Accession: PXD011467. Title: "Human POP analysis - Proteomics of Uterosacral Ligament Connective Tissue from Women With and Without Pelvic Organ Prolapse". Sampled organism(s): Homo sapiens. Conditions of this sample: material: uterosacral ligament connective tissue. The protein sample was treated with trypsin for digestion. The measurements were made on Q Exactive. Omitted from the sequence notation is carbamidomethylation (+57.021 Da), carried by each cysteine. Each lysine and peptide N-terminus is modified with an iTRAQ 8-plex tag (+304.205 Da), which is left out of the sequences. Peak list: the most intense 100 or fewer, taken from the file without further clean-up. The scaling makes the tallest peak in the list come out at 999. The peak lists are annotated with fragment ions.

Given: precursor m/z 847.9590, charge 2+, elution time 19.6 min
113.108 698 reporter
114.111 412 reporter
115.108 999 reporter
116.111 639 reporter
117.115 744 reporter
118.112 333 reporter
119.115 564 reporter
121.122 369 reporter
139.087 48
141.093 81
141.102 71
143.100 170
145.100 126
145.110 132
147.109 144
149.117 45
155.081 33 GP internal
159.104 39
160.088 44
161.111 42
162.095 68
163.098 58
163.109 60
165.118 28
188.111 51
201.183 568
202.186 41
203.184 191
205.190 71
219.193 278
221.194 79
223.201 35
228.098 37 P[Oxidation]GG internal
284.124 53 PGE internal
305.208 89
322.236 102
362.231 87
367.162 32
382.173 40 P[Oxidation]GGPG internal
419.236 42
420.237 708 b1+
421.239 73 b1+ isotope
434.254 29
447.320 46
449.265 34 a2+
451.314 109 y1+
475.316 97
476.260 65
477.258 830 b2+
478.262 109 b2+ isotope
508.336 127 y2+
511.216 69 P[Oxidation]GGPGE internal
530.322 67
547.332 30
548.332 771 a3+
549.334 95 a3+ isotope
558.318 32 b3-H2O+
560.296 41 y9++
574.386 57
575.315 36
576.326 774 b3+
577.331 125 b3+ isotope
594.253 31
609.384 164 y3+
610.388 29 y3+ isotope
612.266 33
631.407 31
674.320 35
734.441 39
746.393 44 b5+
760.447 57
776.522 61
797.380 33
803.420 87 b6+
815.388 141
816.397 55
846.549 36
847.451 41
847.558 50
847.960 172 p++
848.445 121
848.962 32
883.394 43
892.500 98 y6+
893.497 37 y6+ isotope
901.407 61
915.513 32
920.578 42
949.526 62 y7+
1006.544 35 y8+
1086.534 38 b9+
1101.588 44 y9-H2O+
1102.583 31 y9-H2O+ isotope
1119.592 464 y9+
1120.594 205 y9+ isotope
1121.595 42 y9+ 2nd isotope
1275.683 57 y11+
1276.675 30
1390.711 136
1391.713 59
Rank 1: DGVP[Oxidation]GGPGETGK
Chance of being right: 0.90
Runners-up: nothing close
Elemental formula: C58[13C]14H119N19[15N]2O25 | Monoisotopic mass: 1693.9096 Da | Error: -3.7 ppm | Matched intensity: 70% | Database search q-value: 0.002 | Protein match: Collagen alpha-3(VI) chain (COL6A3, P12111) | Protein positions: 2185-2196 | Species: Homo sapiens | Observed mass: 1693.903 Da | Order not shown by the fragments: P7-E9